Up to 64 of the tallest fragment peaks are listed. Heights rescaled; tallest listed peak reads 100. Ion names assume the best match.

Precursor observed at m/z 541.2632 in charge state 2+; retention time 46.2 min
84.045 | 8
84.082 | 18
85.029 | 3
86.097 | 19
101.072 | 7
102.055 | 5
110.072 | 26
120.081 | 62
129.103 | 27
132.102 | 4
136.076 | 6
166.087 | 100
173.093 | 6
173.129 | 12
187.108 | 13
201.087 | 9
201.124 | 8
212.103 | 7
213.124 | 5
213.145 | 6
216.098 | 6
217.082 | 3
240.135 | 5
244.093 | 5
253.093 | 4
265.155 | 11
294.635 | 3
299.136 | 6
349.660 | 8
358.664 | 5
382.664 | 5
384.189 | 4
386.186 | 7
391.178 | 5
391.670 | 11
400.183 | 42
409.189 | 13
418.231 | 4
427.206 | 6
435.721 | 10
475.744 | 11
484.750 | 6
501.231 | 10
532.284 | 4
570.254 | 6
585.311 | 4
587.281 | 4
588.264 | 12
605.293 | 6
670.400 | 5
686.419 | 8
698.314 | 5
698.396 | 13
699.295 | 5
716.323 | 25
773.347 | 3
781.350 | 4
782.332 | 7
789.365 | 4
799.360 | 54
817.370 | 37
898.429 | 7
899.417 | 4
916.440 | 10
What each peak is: {"166.087": "y1", "265.155": "y2", "501.231": "b4", "588.264": "b5", "294.635": "b5 2+", "716.323": "b6", "358.664": "b6 2+", "817.370": "b7", "409.189": "b7 2+", "916.440": "b8", "240.135": "b2-H2O", "570.254": "b5-H2O", "698.314": "b6-H2O", "699.295": "b6-NH3", "349.660": "b6-H2O 2+", "799.360": "b7-H2O", "400.183": "b7-H2O 2+", "898.429": "b8-H2O", "899.417": "b8-NH3", "173.129": "internal TV-CO", "201.124": "internal TV", "216.098": "internal SQ", "217.082": "internal ES", "244.093": "internal EN", "84.045": "imm E-H2O", "84.082": "imm K-NH3", "101.072": "imm Q", "102.055": "imm E", "120.081": "imm F"}
Candidates, best first:
1) KENESQTVF [99%]
PTMs: none; Theoretical neutral mass: 1080.5088 Da; Share of listed intensity explained: 65%; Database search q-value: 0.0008; Organism: Homo sapiens; Observed mass: 1080.512 Da

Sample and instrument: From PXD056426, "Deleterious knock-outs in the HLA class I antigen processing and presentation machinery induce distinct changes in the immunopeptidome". The sample was sourced from Homo sapiens. Sample details: strain: HAP1; material: cultured cells; extract: HLA class I immunopeptides (W6/32 immunoprecipitation). These peptides were analyzed without prior protease digestion. Measured on Q Exactive HF (HCD).